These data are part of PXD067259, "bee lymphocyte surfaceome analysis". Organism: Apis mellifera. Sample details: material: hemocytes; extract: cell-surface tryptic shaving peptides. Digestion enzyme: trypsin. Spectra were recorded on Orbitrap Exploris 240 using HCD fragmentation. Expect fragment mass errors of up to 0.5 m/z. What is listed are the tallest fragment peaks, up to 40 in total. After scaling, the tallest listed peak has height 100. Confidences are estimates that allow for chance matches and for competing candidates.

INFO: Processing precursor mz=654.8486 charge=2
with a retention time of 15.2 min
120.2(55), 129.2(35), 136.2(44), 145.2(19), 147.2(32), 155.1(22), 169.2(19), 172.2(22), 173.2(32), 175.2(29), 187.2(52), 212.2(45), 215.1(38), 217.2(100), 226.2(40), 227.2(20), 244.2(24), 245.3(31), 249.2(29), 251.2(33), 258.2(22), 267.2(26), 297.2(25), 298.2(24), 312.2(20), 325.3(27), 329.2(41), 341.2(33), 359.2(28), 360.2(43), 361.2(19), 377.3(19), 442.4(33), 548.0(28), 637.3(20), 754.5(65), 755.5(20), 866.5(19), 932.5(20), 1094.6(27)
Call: ITPNEPNTGPLR
P(correct): 0.99
Molecular formula: C56H93N17O19
Calculated monoisotopic mass: 1307.6834 Da
Intensity explained: 29%
Bonds covered: 6 of 11
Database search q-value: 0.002
Protein: FIT family protein CG10671 (551499, A0A7M7GR65)
Location: 240-251
Organism: Apis mellifera
Neutral mass: 1307.683 Da
Assigned peaks: 754.5 -> y7, 187.2 -> a2, 329.2 -> y6²⁺, 215.1 -> b2, 442.4 -> y4, 175.2 -> y1, 548.0 -> y10²⁺, 1094.6 -> y10, 312.2 -> b3, 755.5 -> y7+i, 866.5 -> y8-NH3